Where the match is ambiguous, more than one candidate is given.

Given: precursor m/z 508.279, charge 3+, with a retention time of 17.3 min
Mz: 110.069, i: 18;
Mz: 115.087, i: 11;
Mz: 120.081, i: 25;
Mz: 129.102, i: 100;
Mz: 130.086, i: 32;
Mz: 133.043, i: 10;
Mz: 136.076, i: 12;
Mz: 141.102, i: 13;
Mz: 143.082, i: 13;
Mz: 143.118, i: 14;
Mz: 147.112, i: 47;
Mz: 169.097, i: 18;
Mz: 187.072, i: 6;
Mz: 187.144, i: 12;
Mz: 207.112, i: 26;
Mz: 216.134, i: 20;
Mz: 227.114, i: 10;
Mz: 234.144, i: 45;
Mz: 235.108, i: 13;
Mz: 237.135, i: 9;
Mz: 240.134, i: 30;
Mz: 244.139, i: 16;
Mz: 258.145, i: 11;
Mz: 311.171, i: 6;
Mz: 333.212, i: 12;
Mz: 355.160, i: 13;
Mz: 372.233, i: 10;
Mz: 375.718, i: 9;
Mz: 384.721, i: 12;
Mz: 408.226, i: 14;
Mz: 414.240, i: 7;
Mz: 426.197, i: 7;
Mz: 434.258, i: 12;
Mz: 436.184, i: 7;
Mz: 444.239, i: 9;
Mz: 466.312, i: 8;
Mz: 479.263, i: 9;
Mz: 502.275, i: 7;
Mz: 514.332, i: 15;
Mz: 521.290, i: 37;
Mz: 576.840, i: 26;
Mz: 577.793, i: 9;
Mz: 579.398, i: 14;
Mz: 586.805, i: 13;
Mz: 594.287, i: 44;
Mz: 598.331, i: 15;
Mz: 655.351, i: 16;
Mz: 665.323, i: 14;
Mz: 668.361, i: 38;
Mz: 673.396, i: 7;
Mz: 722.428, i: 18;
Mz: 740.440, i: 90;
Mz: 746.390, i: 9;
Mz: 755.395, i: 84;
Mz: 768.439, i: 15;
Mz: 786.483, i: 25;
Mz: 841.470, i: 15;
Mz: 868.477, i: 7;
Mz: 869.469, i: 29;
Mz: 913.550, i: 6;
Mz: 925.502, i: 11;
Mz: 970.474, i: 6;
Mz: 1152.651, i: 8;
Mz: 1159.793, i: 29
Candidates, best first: {"SRKPEGLSFSTVSK": "high"}
Explained intensity: 58% | Cleavages seen: 11 of 13 | Species: Sordaria macrospora
Peaks accounted for: 120.081 -> immonium F; 129.102 -> y1-H2O; 130.086 -> y1-NH3; 147.112 -> y1; 216.134 -> y2-H2O; 227.114 -> b2-NH3; 234.144 -> y2; 240.134 -> internal-GLS-H2O; 244.139 -> b2; 258.145 -> internal-GLS; 333.212 -> y3; 372.233 -> b3; 375.718 -> b7-H2O 2+; 384.721 -> b7 2+; 434.258 -> y4; 502.275 -> precursor-H2O 3+; 521.290 -> y5; 586.805 -> b11-H2O 2+; 598.331 -> b5; 655.351 -> b6; 668.361 -> y6; 740.440 -> a7; 755.395 -> y7; 768.439 -> b7; 868.477 -> y8; 925.502 -> y9

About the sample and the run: Taxon: Sordaria macrospora. The sample: strain: R19027 (wild type); genotype: wild type; genome: PRJNA391581; material: mycelium; time: 7 days; medium: BMM liquid medium; method: trypsin digestion, pH 8. Digestion protease: trypsin.